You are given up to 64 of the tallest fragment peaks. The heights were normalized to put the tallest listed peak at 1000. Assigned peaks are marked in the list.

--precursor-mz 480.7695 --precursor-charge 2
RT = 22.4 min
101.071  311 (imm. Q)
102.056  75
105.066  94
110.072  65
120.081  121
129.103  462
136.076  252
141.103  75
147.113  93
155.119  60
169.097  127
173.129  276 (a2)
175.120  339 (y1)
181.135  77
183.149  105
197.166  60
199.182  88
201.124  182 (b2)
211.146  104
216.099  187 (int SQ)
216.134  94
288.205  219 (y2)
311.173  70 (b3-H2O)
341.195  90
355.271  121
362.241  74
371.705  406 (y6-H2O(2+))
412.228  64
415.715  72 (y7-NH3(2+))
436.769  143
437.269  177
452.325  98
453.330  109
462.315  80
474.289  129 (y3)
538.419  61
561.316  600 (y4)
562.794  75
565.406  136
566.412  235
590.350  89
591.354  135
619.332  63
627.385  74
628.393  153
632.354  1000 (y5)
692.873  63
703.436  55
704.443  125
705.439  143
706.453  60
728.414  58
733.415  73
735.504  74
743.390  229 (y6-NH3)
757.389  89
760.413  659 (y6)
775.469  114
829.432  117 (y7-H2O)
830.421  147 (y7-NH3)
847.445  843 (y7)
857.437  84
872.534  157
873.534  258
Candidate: LSQASWIR
Match confidence: 0.99
Share of listed intensity explained: 52%; Bonds covered: 7 of 7; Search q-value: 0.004; Measured neutral mass: 959.524 Da; Specificity: one end was not made by the enzyme; Residues the ladder does not order: none

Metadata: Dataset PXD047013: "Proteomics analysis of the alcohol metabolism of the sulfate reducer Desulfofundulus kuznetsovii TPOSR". Sample from Desulfofundulus sp. TPOSR. Experimental condition: strain: TPOSR (DSM 110707); genome: GCF_011393055.1; material: cells; treatment: lactate (20 mM) as electron donor; time: mid-exponential phase. The enzyme used for digestion was trypsin. The instrument in this experiment was Orbitrap Exploris 480; ions were fragmented by HCD.